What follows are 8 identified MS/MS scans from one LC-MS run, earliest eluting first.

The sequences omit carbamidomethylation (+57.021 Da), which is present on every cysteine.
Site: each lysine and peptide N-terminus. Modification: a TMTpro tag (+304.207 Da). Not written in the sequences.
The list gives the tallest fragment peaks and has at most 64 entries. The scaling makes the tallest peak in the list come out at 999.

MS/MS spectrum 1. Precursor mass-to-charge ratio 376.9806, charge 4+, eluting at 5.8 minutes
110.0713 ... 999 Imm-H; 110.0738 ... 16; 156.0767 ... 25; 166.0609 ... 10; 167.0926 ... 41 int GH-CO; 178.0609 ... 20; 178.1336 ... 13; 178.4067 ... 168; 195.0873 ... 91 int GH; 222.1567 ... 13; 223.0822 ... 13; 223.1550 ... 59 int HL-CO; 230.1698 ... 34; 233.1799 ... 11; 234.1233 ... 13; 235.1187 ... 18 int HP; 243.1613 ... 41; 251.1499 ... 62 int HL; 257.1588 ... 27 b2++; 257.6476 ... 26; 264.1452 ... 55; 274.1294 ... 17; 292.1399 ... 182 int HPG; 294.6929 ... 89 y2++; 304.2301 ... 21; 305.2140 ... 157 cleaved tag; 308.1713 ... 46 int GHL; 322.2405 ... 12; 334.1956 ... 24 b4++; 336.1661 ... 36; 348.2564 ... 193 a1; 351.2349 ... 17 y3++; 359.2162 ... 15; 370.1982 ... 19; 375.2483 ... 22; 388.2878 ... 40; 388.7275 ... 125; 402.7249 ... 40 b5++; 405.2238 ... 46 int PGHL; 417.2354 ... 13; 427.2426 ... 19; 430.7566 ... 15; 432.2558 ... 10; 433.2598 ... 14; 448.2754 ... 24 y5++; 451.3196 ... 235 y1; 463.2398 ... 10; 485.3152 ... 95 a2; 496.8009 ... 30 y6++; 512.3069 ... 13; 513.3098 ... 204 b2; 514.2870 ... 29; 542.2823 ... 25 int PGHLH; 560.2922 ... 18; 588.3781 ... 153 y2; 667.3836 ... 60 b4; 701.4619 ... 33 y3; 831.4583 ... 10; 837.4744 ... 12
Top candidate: AHPGHLHK
Confidence in the match: confident
Species: Homo sapiens

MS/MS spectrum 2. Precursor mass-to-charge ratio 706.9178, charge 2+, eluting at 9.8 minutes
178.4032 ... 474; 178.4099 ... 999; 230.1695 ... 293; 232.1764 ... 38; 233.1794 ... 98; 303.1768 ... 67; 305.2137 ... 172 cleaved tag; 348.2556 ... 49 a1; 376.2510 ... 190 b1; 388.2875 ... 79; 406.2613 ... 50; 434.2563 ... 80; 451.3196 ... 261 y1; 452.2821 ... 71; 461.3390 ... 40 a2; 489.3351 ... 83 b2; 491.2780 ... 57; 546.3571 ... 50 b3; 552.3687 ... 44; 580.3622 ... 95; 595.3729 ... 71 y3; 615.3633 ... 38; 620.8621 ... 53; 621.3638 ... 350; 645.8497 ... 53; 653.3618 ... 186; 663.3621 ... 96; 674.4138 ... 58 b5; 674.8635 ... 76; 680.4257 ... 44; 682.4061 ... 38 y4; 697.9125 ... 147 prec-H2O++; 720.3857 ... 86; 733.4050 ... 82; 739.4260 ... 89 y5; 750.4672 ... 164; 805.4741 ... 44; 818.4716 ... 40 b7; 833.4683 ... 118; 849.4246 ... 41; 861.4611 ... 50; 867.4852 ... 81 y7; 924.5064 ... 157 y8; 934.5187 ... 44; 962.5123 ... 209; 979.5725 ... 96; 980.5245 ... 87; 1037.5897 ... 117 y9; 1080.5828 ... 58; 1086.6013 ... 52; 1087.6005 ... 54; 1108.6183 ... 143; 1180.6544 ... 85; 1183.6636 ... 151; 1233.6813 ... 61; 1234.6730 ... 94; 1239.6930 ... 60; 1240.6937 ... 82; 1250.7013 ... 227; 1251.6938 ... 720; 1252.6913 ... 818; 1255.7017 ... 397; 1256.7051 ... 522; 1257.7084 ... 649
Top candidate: ALGGAGSGSK
Confidence in the match: fairly confident
Species: Homo sapiens

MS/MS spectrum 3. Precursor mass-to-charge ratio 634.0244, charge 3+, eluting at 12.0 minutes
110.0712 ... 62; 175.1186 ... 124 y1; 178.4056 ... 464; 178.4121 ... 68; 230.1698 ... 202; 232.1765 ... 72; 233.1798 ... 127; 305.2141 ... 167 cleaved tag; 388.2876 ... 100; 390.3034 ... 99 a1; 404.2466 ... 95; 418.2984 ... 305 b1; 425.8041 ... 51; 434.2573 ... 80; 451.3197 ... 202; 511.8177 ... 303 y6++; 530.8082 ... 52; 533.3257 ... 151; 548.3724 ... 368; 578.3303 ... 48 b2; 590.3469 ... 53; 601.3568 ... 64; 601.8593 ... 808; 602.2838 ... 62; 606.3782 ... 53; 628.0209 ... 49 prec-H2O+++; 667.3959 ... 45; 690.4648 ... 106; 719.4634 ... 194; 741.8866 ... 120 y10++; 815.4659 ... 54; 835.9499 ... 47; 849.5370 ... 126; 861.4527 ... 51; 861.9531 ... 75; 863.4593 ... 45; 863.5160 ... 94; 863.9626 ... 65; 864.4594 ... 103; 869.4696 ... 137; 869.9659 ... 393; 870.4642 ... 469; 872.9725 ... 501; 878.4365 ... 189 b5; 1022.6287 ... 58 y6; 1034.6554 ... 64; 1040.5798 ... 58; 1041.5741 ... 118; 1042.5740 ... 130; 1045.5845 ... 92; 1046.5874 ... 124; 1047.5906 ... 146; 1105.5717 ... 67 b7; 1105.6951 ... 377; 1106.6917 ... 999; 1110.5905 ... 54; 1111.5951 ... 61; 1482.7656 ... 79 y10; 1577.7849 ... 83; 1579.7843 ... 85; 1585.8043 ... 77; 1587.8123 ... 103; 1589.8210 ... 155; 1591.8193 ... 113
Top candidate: LCGQDLNKTSR
Confidence in the match: fairly confident
Species: Homo sapiens

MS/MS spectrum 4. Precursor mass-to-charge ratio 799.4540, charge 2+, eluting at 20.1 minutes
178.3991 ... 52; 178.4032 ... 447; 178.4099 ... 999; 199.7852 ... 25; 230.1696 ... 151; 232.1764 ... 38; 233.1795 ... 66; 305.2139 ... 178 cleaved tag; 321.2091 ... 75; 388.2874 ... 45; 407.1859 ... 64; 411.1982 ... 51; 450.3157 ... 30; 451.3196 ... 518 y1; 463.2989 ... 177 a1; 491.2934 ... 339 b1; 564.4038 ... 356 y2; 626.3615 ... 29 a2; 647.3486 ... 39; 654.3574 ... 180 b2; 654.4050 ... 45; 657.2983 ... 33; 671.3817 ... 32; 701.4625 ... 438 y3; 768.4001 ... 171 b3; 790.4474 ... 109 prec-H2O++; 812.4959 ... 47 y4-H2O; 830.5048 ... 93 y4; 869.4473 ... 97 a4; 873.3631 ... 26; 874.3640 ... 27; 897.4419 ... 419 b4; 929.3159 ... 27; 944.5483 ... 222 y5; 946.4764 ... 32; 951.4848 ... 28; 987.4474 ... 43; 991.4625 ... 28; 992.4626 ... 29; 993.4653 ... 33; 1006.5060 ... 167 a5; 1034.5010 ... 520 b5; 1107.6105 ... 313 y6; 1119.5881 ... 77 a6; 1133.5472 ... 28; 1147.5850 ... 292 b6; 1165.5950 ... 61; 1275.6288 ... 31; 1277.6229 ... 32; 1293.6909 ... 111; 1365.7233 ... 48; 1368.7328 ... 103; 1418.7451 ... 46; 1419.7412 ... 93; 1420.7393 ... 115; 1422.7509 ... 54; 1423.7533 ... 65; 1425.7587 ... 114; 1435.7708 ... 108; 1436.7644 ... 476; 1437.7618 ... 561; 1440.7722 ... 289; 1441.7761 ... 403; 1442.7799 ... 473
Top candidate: WYNEHLK
Confidence in the match: confident
Species: Homo sapiens

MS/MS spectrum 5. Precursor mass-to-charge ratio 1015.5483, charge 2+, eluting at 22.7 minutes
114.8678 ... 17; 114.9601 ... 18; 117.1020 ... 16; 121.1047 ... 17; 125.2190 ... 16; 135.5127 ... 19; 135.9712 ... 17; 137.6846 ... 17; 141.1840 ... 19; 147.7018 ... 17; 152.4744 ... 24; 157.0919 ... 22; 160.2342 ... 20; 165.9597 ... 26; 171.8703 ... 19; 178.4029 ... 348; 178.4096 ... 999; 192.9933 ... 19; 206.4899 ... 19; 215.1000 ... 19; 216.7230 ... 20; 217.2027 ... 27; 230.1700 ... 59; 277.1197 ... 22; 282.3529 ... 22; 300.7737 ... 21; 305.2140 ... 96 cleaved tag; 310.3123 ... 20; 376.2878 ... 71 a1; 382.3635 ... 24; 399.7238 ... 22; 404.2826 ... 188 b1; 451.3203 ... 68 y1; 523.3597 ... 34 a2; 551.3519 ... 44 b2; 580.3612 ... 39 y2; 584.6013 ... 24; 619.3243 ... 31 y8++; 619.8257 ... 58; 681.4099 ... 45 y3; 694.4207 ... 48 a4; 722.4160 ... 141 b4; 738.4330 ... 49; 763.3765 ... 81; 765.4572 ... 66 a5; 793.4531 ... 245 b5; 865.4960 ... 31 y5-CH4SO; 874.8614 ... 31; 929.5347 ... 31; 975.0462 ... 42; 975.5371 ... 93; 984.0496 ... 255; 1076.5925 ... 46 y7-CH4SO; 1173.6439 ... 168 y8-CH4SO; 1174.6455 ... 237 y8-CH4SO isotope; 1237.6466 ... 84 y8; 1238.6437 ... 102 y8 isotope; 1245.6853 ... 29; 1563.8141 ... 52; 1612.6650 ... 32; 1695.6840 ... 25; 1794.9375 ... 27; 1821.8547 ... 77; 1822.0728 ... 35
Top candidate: VFGNAPPNTM(+15.99)TEK
Confidence in the match: confident
Species: Homo sapiens

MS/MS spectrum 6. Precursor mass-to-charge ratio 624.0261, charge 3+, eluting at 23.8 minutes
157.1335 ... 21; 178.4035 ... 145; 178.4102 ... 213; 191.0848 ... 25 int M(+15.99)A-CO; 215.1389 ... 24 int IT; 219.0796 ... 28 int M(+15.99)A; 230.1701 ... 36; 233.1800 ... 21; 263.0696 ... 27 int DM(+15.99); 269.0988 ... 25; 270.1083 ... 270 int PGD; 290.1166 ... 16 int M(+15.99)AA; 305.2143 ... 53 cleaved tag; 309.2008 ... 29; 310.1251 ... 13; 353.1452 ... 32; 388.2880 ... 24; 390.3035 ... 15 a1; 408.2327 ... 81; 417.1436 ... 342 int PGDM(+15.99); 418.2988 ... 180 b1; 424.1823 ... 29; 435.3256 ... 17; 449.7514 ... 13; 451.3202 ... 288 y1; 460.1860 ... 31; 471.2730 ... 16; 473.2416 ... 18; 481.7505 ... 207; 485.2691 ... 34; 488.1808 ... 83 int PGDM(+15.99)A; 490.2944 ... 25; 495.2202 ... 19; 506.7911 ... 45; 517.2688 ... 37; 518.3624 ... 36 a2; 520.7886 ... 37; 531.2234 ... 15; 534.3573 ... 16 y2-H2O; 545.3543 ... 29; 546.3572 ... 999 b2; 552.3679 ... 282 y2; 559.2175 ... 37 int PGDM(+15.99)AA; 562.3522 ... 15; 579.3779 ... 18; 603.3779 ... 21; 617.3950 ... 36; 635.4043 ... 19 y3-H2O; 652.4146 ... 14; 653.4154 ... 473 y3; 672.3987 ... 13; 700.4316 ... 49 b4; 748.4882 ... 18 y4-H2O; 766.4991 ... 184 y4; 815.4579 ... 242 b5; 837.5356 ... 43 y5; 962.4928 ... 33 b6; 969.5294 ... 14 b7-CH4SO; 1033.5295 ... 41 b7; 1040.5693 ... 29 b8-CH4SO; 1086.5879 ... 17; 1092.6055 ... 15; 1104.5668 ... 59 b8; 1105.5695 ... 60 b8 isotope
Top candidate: LQPGDM(+15.99)AAITTK
Confidence in the match: confident
Species: Homo sapiens

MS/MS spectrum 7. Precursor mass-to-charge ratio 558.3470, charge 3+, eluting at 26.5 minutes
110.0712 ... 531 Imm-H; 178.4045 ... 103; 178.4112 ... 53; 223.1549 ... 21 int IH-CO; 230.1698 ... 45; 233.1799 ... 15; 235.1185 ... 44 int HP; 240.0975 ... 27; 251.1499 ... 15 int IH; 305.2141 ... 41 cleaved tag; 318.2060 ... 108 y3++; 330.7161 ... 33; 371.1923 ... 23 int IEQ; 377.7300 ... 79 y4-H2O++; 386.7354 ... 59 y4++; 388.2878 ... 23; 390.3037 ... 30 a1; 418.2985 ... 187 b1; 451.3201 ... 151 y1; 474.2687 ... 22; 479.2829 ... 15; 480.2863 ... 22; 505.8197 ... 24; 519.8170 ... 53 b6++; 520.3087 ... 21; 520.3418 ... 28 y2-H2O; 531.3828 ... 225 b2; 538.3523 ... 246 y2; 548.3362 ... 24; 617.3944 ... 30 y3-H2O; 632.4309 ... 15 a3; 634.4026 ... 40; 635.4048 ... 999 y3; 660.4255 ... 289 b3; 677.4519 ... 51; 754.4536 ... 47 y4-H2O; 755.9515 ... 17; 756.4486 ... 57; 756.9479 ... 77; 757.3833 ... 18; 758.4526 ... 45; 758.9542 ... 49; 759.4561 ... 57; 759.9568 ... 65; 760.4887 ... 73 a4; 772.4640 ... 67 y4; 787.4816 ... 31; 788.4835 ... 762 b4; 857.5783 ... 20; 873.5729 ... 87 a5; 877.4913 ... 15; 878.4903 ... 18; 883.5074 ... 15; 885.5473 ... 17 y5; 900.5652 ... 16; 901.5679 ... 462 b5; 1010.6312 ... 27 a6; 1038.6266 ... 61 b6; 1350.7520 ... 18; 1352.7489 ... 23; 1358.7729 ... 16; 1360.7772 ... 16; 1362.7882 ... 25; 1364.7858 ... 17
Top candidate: LIEQIHPSK
Confidence in the match: confident
Species: Homo sapiens

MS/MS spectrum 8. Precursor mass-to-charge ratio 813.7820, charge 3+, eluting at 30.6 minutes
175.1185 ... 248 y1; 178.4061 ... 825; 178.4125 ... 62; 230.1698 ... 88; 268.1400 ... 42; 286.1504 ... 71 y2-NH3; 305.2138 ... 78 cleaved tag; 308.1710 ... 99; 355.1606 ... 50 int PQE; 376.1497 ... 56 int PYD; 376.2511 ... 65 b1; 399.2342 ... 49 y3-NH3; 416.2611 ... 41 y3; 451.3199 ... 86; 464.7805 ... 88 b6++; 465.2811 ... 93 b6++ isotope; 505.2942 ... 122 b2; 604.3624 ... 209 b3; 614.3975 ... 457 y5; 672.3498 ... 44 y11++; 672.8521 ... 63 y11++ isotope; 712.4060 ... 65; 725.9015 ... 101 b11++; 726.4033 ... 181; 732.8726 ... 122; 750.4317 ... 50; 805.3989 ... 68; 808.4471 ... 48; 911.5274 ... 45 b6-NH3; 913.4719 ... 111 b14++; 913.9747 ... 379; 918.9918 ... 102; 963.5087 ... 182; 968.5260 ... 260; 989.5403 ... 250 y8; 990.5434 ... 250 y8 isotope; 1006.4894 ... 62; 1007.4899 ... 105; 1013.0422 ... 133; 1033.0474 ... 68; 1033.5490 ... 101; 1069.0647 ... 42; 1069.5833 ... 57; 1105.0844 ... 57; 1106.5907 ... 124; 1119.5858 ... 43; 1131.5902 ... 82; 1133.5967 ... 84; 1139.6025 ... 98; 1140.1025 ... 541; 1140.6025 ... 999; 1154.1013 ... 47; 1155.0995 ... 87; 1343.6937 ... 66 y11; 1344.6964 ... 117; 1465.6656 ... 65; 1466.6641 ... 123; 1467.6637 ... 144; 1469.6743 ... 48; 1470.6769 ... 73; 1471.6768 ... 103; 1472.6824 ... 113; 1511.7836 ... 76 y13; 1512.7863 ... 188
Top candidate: AEVPARPAPQEPYDVVLQR
Confidence in the match: confident
Species: Homo sapiens

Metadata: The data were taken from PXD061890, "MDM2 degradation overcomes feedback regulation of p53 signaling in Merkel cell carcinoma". Sample: Homo sapiens. The sample was digested using trypsin. Instrument = Orbitrap Fusion Lumos; fragmentation = HCD.